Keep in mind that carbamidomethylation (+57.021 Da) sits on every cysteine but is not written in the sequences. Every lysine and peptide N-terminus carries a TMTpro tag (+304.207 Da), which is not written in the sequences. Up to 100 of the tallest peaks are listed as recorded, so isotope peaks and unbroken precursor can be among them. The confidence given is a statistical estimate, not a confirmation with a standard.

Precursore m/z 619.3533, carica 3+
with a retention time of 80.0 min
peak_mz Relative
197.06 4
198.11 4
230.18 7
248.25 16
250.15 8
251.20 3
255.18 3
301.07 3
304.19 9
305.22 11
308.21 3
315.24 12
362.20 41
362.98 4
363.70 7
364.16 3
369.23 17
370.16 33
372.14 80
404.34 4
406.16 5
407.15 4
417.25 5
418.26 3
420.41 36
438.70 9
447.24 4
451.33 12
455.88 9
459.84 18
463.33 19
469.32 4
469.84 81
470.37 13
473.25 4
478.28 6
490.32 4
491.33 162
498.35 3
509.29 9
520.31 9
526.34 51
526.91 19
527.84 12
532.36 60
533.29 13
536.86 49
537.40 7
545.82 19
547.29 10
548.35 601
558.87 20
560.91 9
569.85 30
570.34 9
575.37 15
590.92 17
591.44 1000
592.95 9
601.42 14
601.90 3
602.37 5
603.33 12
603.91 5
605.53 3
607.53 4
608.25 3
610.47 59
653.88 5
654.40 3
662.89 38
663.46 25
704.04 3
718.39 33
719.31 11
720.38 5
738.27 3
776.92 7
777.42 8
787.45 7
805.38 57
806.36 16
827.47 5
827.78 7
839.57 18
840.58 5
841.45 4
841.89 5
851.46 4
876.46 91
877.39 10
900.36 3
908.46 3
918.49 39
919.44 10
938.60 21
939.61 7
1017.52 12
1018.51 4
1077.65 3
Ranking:
- VQPPLVISDADLER (prob. 0.90)
Chemical formula: C76[13C]7H139N19[15N]2O26 | Explained intensity: 12% | Cleavages seen: 4 of 13 | Protein match: Acetylornithine aminotransferase (KY5_0298c, A0A291Q1E7) | Position in protein: 383-396 | Neutral mass: 1855.038 Da
Peak labels: 420.41 b(5)++, 469.84 b(6)++, 526.34 b(7)++, 569.85 b(8)++, 718.39 y(6), 719.31 y(6) isotope, 805.38 y(7), 806.36 y(7) isotope, 918.49 y(8), 919.44 y(8) isotope, 938.60 b(6), 939.61 b(6) isotope

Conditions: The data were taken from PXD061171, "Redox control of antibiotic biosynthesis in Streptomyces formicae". The biological source of the sample is Streptomyces formicae. Sample details: material: whole-cell biomass; medium: SFM agar; time: 5 days growth. Protein cleavage by trypsin. The peptide ions were fragmented by CID; the mass spectrometer was Orbitrap Eclipse. Fragments were measured at unit resolution, so match them within 0.5 m/z.